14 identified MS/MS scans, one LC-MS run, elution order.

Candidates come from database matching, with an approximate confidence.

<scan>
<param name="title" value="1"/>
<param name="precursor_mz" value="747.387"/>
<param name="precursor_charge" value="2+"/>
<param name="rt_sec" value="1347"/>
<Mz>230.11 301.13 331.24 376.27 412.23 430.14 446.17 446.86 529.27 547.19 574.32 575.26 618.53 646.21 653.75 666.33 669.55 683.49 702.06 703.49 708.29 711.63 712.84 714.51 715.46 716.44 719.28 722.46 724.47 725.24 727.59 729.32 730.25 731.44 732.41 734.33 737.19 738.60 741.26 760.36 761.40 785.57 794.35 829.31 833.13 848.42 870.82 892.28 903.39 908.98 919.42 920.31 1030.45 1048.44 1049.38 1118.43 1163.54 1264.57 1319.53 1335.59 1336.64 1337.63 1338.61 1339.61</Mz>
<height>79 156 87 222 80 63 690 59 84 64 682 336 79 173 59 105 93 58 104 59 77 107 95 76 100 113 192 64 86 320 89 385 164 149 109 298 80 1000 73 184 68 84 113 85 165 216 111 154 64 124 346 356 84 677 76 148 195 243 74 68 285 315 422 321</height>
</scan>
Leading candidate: (tmt)-TDEANC(cam)PTK(tmt) (very high)
Theoretical neutral mass: 1492.7597 Da
Order not fixed by the main ion series: P7-T8
Peak assignments: y1 = 376.27, y3 = 574.32, y4 = 734.33, y5 = 848.42, y6 = 919.42, y7 = 1048.44, y8 = 1163.54, b1 = 331.24, b2 = 446.17, b4 = 646.21, b5 = 760.36, b6 = 920.31, b8 = 1118.43, y4-H2O = 716.44, y7-H2O = 1030.45, b6-NH3 = 903.39, a3 = 547.19, p-H2O++ = 738.60, b5 iso1 = 761.40, y7 iso1 = 1049.38

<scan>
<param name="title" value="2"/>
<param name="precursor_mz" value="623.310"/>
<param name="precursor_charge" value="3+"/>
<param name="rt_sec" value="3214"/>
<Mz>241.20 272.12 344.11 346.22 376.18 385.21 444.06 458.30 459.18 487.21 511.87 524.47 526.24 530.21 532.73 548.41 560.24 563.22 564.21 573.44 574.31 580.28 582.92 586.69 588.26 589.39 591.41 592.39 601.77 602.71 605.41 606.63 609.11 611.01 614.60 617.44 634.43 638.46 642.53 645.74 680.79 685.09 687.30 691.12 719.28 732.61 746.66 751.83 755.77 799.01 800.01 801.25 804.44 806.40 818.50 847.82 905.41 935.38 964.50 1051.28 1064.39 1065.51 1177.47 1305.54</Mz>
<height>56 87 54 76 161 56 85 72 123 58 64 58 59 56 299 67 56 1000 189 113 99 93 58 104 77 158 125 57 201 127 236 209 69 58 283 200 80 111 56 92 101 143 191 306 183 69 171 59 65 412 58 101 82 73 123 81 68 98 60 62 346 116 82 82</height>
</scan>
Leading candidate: (tmt)-SESWSEELQPGHPR (very high)
Theoretical neutral mass: 1866.9063 Da
Order not fixed by the main ion series: S1-W4, P10-H12
Peak assignments: y2 = 272.12, y5 = 563.22, y6 = 691.12, y6++ = 346.22, y7 = 804.44, b4 = 719.28, b5 = 806.40, b6 = 935.38, b7 = 1064.39, b7++ = 532.73, b8 = 1177.47, b8++ = 589.39, b9 = 1305.54, b12++ = 799.01, b13++ = 847.82, y8-H2O++ = 458.30, b8-H2O++ = 580.28, p-H2O+++ = 617.44, y5 iso1 = 564.21, b7 iso1 = 1065.51

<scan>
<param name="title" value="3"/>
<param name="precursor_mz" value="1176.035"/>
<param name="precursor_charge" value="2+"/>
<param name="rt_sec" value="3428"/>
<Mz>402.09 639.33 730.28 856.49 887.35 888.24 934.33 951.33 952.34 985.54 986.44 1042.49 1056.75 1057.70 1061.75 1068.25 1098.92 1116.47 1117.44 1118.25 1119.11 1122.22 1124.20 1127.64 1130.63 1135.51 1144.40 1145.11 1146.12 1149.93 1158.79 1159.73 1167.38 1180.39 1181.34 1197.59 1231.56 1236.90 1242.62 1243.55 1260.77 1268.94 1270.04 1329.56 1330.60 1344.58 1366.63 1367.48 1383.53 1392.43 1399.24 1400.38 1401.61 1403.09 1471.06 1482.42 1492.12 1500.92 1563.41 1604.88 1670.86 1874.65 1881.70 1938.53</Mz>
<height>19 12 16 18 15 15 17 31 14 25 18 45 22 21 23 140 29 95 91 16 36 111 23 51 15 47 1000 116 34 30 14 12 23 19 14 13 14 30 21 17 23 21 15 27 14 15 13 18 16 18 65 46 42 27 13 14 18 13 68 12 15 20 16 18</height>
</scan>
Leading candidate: (tmt)-ALGPAGC(cam)EADASAPATC(cam)AEM(ox)R (high)
Theoretical neutral mass: 2350.0555 Da
Order not fixed by the main ion series: A1-E8, A9-A11, P14-R21
Peak assignments: y8 = 951.33, b8 = 985.54, b11 = 1242.62, b12 = 1329.56, y8 iso1 = 952.34, b8 iso1 = 986.44, b11 iso1 = 1243.55, b12 iso1 = 1330.60

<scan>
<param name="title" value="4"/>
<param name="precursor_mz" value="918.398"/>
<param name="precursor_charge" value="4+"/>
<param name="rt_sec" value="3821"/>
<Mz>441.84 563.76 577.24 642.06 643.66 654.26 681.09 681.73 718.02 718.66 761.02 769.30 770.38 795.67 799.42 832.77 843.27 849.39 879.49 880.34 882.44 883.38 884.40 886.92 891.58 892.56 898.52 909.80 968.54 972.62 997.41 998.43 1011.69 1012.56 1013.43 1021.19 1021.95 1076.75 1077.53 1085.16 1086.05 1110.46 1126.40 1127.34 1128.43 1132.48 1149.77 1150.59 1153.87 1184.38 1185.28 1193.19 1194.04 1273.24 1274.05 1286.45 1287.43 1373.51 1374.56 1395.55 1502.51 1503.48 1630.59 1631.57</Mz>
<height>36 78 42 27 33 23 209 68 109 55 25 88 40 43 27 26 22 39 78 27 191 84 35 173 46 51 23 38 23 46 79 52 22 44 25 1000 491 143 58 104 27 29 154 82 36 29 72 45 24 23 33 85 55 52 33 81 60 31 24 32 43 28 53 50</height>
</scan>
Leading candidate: (tmt)-TC(cam)YDIDEC(cam)SEQPSVC(cam)GSHTIC(cam)NNHPGTFR (very high)
Theoretical neutral mass: 3669.5544 Da
Order not fixed by the main ion series: T1-Y3, S13-V14, G16-H24, P25-R29
Peak assignments: y5 = 577.24, y14++ = 799.42, y15++ = 879.49, y17++ = 972.62, y18++ = 1021.19, y18+++ = 681.09, y19++ = 1085.16, y21++ = 1193.19, y22++ = 1273.24, b3 = 654.26, b4 = 769.30, b5 = 882.44, b6 = 997.41, b7 = 1126.40, b8 = 1286.45, b9 = 1373.51, b10 = 1502.51, b11 = 1630.59, b4 iso1 = 770.38, b5 iso1 = 883.38, b6 iso1 = 998.43, b7 iso1 = 1127.34, b8 iso1 = 1287.43, b9 iso1 = 1374.56, b10 iso1 = 1503.48, b11 iso1 = 1631.57

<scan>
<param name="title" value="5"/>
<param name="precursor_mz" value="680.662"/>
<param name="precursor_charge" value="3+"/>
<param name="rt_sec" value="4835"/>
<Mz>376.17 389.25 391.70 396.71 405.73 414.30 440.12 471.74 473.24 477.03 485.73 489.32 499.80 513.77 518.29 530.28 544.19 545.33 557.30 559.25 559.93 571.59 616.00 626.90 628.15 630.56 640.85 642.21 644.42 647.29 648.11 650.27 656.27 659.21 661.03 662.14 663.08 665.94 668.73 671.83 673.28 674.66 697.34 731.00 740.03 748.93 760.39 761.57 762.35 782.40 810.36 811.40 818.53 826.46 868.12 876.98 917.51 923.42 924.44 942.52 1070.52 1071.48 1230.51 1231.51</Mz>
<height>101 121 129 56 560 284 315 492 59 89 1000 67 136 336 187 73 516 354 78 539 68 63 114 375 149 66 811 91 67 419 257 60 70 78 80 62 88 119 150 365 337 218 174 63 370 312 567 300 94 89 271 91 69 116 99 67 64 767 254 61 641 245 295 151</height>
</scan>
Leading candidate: (tmt)-NAEEHC(cam)FYIEETLR (very high)
Theoretical neutral mass: 2038.9621 Da
Order not fixed by the main ion series: N1-E3, L13-R14
Peak assignments: y3 = 389.25, y4 = 518.29, y5 = 647.29, y6 = 760.39, y7 = 923.42, y8 = 1070.52, y9 = 1230.51, y9++ = 616.00, y11++ = 748.93, y11+++ = 499.80, b3 = 544.19, b4 = 673.28, b5 = 810.36, b5++ = 405.73, b6++ = 485.73, b7++ = 559.25, b8++ = 640.85, b9++ = 697.34, b11++ = 826.46, b12++ = 876.98, b4-NH3 = 656.27, a5 = 782.40, p-H2O+++ = 674.66, y6 iso1 = 761.57, b5 iso1 = 811.40, y7 iso1 = 924.44, y8 iso1 = 1071.48, y9 iso1 = 1231.51

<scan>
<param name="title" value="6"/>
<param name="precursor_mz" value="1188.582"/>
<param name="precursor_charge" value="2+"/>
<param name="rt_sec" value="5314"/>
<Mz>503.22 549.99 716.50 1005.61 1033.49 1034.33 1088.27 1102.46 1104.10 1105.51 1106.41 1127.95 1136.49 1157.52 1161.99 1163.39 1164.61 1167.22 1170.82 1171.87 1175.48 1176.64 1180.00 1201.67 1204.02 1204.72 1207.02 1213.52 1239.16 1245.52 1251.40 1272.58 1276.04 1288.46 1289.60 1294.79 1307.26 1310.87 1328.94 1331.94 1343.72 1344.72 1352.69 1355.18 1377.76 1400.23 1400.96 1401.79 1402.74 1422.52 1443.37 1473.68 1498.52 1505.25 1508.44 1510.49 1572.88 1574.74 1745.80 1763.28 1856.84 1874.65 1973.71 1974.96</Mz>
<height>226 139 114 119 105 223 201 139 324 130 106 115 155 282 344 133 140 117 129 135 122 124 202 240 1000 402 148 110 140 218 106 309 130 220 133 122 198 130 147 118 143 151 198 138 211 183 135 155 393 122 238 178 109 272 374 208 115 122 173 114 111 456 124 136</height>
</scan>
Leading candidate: (tmt)-SADESGQALLAAGHYASDEVR (high)
Theoretical neutral mass: 2375.1556 Da
Order not fixed by the main ion series: S1-D3, E4-A8, G13-D18, E19-R21
Peak assignments: y9 = 1033.49, y10 = 1104.10, y11 = 1175.48, y12 = 1288.46, y13 = 1401.79, b3 = 503.22, b9 = 1088.27, b10 = 1201.67, b11 = 1272.58, b12 = 1343.72, b18 = 1973.71, y12 iso1 = 1289.60, b12 iso1 = 1344.72

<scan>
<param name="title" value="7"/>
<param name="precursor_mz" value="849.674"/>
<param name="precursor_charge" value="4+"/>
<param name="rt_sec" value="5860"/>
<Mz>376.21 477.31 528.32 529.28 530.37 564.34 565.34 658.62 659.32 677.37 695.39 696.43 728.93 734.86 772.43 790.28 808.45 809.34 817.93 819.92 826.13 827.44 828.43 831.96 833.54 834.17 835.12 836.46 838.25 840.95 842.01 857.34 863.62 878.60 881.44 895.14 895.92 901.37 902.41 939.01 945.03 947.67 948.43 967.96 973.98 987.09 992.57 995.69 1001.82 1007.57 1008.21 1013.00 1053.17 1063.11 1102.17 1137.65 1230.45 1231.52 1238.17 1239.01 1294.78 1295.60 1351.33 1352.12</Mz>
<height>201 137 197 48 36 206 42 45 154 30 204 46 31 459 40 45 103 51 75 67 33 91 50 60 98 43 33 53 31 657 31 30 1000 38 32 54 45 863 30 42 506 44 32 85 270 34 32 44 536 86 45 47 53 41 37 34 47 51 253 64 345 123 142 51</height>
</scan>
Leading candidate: (tmt)-DVQSPAPSENPDVSHPEEESNIIMSTK(tmt) (high)
Theoretical neutral mass: 3394.6604 Da
Order not fixed by the main ion series: D1-S4, P5-A6, P7-E19, S20-N21
Peak assignments: y1 = 376.21, y2 = 477.31, y3 = 564.34, y4 = 695.39, y5 = 808.45, b4 = 659.32, b6 = 827.44, b19++ = 1137.65, b21++ = 1238.17, b22++ = 1294.78, b23++ = 1351.33, y4-H2O = 677.37, y13-H2O++ = 863.62, b14-H2O++ = 817.93, y3 iso1 = 565.34, y4 iso1 = 696.43, b6 iso1 = 828.43

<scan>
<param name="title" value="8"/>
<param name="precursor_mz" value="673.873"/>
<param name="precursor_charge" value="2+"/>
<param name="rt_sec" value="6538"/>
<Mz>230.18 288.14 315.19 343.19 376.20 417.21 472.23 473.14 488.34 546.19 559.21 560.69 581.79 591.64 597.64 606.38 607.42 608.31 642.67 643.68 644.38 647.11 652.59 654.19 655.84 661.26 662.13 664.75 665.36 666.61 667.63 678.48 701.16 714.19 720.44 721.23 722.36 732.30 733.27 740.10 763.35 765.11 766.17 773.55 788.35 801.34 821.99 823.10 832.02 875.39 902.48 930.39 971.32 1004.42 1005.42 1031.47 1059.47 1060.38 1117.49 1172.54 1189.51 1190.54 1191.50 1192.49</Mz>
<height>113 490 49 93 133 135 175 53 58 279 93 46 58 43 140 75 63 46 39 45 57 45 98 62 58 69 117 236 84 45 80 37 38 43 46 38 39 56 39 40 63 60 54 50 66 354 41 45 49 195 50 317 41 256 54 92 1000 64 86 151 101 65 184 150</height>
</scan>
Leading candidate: (tmt)-IESLEEEIR (very high)
Theoretical neutral mass: 1345.7292 Da
Order not fixed by the main ion series: L4-E5
Peak assignments: y2 = 288.14, y3 = 417.21, y4 = 546.19, y6 = 788.35, y7 = 875.39, y8 = 1004.42, b1 = 343.19, b2 = 472.23, b3 = 559.21, b5 = 801.34, b6 = 930.39, b7 = 1059.47, b8 = 1172.54, a1 = 315.19, a4 = 644.38, a6 = 902.48, a7 = 1031.47, p-H2O++ = 664.75, b2 iso1 = 473.14, y8 iso1 = 1005.42, b7 iso1 = 1060.38

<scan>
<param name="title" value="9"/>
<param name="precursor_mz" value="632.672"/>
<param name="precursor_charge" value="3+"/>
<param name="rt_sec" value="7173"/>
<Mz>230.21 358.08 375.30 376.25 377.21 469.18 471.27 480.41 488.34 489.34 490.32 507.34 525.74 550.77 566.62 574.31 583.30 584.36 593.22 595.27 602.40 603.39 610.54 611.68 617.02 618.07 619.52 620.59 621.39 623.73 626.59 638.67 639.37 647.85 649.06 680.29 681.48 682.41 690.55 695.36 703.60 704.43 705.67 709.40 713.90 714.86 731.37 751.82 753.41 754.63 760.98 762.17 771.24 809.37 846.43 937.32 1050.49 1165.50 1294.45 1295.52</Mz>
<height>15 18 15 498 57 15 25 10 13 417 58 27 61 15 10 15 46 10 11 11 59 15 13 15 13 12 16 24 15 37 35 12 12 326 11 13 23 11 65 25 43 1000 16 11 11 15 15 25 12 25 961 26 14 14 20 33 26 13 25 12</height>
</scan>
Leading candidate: (tmt)-DM(ox)TSEQLDEILK(tmt) (very high)
Theoretical neutral mass: 1894.9963 Da
Order not fixed by the main ion series: D1-Q6
Peak assignments: y1 = 376.25, y2 = 489.34, y3 = 602.40, y5 = 846.43, b6 = 937.32, b7 = 1050.49, b7++ = 525.74, b8 = 1165.50, b8++ = 583.30, b9 = 1294.45, b9++ = 647.85, b10++ = 704.43, b11++ = 760.98, b10-H2O++ = 695.36, b11-H2O++ = 751.82, y1 iso1 = 377.21, y2 iso1 = 490.32, y3 iso1 = 603.39, b9 iso1 = 1295.52

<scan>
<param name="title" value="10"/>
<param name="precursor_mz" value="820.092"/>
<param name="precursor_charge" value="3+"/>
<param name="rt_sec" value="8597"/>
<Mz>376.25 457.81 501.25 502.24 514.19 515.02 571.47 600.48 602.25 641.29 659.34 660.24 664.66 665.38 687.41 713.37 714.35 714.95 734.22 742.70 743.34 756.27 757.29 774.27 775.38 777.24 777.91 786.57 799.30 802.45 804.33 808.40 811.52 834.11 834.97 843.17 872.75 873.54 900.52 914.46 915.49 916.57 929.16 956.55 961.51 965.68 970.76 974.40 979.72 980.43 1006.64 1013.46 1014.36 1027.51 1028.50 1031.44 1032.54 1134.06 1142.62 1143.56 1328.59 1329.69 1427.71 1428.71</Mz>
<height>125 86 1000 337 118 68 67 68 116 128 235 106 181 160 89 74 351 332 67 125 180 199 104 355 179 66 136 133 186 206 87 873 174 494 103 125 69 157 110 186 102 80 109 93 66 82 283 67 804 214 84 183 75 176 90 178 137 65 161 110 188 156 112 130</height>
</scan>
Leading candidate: (tmt)-SEGALQVLDGEVGSLDGTPQTR (very high)
Theoretical neutral mass: 2457.2550 Da
Order not fixed by the main ion series: S1-L5, Q6-V7, P19-R22
Peak assignments: y4 = 501.25, y5 = 602.25, y6 = 659.34, y7 = 774.27, y9 = 974.40, y10 = 1031.44, b5 = 687.41, b7 = 914.46, b8 = 1027.51, b9 = 1142.62, b10++ = 600.48, b11 = 1328.59, b11++ = 664.66, b12 = 1427.71, b12++ = 714.35, b13++ = 743.34, b14++ = 786.57, b15++ = 843.17, b16++ = 900.52, b17++ = 929.16, b18++ = 979.72, y6-H2O = 641.29, y7-H2O = 756.27, y10-H2O = 1013.46, b14-H2O++ = 777.24, b15-H2O++ = 834.11, y4 iso1 = 502.24, y6 iso1 = 660.24, y7 iso1 = 775.38, b7 iso1 = 915.49, y10-H2O iso1 = 1014.36, b8 iso1 = 1028.50, y10 iso1 = 1032.54, b9 iso1 = 1143.56, b11 iso1 = 1329.69

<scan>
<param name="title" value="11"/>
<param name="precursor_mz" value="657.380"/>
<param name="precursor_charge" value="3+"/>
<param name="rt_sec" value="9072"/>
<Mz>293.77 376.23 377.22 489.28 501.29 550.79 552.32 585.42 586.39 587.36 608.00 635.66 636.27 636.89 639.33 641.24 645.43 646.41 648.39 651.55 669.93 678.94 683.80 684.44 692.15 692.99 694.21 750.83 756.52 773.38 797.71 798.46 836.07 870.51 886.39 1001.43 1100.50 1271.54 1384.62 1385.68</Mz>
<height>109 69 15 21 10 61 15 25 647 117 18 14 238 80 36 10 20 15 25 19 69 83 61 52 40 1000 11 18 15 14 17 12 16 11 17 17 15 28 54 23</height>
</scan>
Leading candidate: (tmt)-EGDEILDVNGIPIK(tmt) (very high)
Theoretical neutral mass: 1969.1138 Da
Order not fixed by the main ion series: E1-L6, N9-G10
Peak assignments: y1 = 376.23, y2 = 489.28, y3 = 586.39, y3++ = 293.77, y6 = 870.51, b6 = 886.39, b7 = 1001.43, b8 = 1100.50, b8++ = 550.79, b10 = 1271.54, b10++ = 636.27, b11 = 1384.62, b11++ = 692.99, b11-H2O++ = 683.80, y1 iso1 = 377.22, y3 iso1 = 587.36, b11 iso1 = 1385.68

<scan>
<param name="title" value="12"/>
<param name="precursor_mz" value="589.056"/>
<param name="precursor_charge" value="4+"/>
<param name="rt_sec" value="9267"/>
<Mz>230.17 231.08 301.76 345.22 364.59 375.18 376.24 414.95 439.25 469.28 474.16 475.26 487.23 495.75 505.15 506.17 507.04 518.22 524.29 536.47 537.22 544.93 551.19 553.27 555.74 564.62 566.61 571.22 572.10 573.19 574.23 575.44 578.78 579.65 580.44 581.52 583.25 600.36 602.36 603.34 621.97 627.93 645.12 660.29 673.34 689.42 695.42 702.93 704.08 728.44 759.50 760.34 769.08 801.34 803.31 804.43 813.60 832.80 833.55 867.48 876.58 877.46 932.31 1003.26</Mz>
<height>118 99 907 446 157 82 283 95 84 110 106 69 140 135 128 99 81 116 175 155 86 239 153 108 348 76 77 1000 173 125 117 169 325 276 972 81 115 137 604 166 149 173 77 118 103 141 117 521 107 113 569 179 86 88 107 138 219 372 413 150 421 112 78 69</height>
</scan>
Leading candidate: (tmt)-EQLQDM(ox)GLEDLFSPEK(tmt) (very high)
Theoretical neutral mass: 2352.1925 Da
Order not fixed by the main ion series: E1-Q2, D5-D10
Peak assignments: y1 = 376.24, y2 = 505.15, y3 = 602.36, y3++ = 301.76, y4 = 689.42, y4++ = 345.22, y12++ = 813.60, b2 = 487.23, b3 = 600.36, b4 = 728.44, b10++ = 702.93, b11++ = 759.50, b12++ = 832.80, b13++ = 876.58, b2-H2O = 469.28, b3-NH3 = 583.25, y3 iso1 = 603.34

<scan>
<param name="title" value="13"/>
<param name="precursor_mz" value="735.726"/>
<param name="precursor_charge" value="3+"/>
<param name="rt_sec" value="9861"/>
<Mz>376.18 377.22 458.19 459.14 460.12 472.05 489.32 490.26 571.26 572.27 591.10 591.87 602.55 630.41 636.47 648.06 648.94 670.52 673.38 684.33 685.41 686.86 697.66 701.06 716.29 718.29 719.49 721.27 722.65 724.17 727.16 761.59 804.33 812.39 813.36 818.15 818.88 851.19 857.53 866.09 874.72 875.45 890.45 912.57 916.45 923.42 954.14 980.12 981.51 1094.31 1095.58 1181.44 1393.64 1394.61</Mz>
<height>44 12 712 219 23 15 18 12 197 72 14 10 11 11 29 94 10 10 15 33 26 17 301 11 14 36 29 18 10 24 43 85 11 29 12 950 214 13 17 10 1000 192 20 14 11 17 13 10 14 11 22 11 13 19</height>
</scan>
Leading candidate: (tmt)-DSAVASEYELVQLLPGER (high)
Theoretical neutral mass: 2204.1528 Da
Order not fixed by the main ion series: D1-L10, P15-R18
Peak assignments: y4 = 458.19, y5 = 571.26, y6 = 684.33, y7 = 812.39, b10++ = 648.06, b11++ = 697.66, b12++ = 761.59, b13++ = 818.15, b14++ = 874.72, y4 iso1 = 459.14, y5 iso1 = 572.27, y7 iso1 = 813.36

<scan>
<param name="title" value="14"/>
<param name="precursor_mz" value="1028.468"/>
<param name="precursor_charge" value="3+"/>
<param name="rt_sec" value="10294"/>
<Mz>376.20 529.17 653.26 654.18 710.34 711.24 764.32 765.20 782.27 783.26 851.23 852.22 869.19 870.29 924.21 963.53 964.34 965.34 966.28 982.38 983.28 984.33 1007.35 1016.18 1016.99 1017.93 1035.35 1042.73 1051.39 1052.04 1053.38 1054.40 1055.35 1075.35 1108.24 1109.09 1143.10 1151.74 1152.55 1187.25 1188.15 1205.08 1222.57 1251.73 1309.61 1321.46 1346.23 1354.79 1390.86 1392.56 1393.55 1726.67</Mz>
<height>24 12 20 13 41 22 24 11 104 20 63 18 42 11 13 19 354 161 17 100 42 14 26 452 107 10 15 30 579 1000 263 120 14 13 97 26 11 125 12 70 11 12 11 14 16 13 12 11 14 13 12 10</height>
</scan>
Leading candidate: (ac)-SSSYDEASLAPEETTDSFWEVGNYK(tmt) (high)
Theoretical neutral mass: 3082.3770 Da
Order not fixed by the main ion series: S1-E6, P11-V21, N23-Y24
Peak assignments: y1 = 376.20, y3 = 653.26, y4 = 710.34, y15++ = 1016.18, y16++ = 1051.39, y17++ = 1108.24, y18++ = 1151.74, b6 = 711.24, b7 = 782.27, b8 = 869.19, b9 = 982.38, b10 = 1053.38, b7-H2O = 764.32, b8-H2O = 851.23, b9-H2O = 964.34, b7-H2O iso1 = 765.20, b7 iso1 = 783.26, b8-H2O iso1 = 852.22, b8 iso1 = 870.29, b9-H2O iso1 = 965.34, b9 iso1 = 983.28, b10 iso1 = 1054.40

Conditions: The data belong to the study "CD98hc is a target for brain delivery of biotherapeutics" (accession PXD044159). The sample originates from Homo sapiens. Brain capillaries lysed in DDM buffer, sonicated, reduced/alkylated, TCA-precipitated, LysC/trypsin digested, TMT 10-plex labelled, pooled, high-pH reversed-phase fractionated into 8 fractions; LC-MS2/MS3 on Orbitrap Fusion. Protein digestion was performed with trypsin. The mass spectrometer used was Orbitrap Fusion, with CID as the fragmentation method. The fragment scans are low resolution (about ±0.5 m/z).